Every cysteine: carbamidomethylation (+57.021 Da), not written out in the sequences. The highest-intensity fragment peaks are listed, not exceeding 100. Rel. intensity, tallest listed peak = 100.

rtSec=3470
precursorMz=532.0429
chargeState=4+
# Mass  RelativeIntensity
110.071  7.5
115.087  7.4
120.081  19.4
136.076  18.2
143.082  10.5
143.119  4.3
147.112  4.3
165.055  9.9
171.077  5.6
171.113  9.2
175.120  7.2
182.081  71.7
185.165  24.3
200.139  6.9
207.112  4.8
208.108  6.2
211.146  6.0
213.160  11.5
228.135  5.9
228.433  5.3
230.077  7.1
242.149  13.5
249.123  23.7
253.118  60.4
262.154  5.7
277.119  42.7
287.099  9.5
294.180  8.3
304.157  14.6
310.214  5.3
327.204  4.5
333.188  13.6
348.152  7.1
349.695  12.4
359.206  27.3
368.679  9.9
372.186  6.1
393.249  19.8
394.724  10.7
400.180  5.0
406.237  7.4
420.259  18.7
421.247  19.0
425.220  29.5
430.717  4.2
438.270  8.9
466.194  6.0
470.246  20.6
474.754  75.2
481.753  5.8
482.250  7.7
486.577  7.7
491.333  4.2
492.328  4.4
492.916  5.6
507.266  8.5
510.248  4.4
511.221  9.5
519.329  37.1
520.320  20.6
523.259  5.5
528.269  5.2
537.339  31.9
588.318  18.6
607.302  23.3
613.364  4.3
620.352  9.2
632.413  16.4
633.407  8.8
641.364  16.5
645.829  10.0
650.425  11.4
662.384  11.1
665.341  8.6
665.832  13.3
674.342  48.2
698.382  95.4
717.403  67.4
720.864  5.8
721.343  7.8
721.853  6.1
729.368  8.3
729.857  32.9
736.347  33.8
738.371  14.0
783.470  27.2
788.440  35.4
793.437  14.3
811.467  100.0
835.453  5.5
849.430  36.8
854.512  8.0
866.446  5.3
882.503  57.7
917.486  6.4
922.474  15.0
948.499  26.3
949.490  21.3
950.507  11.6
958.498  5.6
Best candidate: QPLVVLQGN[Deamidated]NIVLEHHASR - fairly high, 95%
Chemical formula: C93H153N29O28
Precursor mass error: -0.7 ppm
Matched intensity: 36%
Cleavages seen: 14 of 18
Organism: Rattus norvegicus
Precursor neutral mass: 2124.142 Da
Order not shown by the fragments: Q1-V4, N10-I11
Matched peaks:
175.120  y1
262.154  y2
333.188  y3
470.246  y4
607.302  y5
304.157  y5(2+)
736.347  y6
368.679  y6(2+)
849.430  y7
425.220  y7(2+)
948.499  y8
474.754  y8(2+)
588.318  y10(2+)
645.829  y11(2+)
674.342  y12(2+)
738.371  y13(2+)
438.270  b4
537.339  b5
650.425  b6
665.341  y12-H2O(2+)
665.832  y12-NH3(2+)
729.368  y13-H2O(2+)
729.857  y13-NH3(2+)
208.108  b2-H2O
420.259  b4-H2O
421.247  b4-NH3
519.329  b5-H2O
632.413  b6-H2O
287.099  internal GN[Deamidated]N
310.214  internal PLV
327.204  internal NIV
400.180  internal GN[Deamidated]NI
110.071  imm(H)

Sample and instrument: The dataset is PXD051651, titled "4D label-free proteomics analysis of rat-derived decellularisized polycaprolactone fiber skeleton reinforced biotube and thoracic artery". Sampled organism(s): Rattus norvegicus. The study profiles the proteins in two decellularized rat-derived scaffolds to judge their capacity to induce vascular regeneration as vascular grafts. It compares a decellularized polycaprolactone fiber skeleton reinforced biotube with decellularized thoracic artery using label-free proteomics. Recorded for this sample: material: decellularized polycaprolactone fiber reinforced biotube. Digestion enzyme: trypsin. Mass spectrometer Orbitrap Fusion, fragmentation HCD.